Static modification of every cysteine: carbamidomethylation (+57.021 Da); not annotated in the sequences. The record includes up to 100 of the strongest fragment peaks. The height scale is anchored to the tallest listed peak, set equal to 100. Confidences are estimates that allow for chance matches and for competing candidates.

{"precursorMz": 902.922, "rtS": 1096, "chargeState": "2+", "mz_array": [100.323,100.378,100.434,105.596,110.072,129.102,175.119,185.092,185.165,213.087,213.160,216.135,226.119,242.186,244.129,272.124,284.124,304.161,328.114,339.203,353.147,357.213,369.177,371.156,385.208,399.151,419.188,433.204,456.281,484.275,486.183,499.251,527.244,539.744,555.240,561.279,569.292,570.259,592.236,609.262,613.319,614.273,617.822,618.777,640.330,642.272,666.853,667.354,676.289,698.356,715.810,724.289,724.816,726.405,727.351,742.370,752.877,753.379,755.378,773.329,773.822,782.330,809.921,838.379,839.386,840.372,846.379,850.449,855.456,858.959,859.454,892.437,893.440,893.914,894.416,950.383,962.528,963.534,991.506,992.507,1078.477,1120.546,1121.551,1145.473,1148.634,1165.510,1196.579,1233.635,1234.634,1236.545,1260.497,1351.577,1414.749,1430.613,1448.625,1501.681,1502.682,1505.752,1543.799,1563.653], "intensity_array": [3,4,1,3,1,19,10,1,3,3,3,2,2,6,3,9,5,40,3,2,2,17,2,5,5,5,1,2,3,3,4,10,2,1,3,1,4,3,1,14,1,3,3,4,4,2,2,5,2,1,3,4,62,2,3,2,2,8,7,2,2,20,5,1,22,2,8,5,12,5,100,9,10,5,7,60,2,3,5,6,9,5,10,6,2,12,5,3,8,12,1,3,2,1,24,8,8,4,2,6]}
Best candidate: IKDPDASKPEDW(+3.99)DER
Confidence: probable, 90%
Lower-ranked matches: none in contention
Modifications: oxidation to kynurenine on W12
Calculated mass: 1803.8275 Da
Intensity explained: 55%
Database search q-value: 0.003
Ion assignments: 175.119 y1, 185.092 int DP-CO, 213.087 int DP, 216.135 int SK, 242.186 b2, 244.129 int KD, 284.124 int PDA, 304.161 y2, 328.114 int DPD, 339.203 b3-H2O, 357.213 b3, 371.156 int PDAS, 399.151 int DPDA, 419.188 y3, 499.251 int PDASK, 539.744 y8(2+), 569.292 b5, 592.236 y4-NH3, 609.262 y4, 618.777 y10(2+), 640.330 b6, 676.289 y11(2+), 715.810 y12-H2O(2+), 724.289 y5, 724.816 y12(2+), 773.329 y13-H2O(2+), 773.822 y13-NH3(2+), 782.330 y13(2+), 846.379 y14(2+), 855.456 b8, 893.914 p-H2O(2+), 894.416 p-H2O(2+) iso1, 950.383 y7, 1078.477 y8, 1165.510 y9, 1196.579 b11, 1236.545 y10, 1351.577 y11, 1430.613 y12-H2O, 1448.625 y12, 1501.681 b13, 1502.682 b13 iso1, 1563.653 y13

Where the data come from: The sample originates from Homo sapiens. Digestion enzyme: trypsin. These are HCD spectra acquired on Q Exactive.